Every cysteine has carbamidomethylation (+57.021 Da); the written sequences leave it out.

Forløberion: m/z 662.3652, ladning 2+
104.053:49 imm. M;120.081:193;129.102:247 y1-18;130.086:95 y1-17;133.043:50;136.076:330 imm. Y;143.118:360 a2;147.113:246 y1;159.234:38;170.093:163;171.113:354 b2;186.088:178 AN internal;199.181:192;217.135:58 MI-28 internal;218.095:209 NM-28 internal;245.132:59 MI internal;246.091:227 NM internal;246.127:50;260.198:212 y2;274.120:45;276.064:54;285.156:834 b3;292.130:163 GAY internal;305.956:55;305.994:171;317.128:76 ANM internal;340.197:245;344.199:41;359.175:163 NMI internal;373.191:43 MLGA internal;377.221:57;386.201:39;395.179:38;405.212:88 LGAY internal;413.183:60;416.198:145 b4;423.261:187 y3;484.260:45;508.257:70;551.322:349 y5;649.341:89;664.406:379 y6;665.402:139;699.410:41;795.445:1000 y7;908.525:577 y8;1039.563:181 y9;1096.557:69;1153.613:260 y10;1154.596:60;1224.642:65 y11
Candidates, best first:
1. VANMIMLGAYLK | 90%
Bond coverage: 10 of 11; Species: Clostridioides difficile; Order taken from the database: G8-A9

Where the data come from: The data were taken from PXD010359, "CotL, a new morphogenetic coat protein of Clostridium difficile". Sample origin: Clostridioides difficile 630. Conditions of this sample: strain: 630; material: spores; extract: total spore proteins, urea 8 M. Cleaved with trypsin. Acquired on Q Exactive HF with HCD.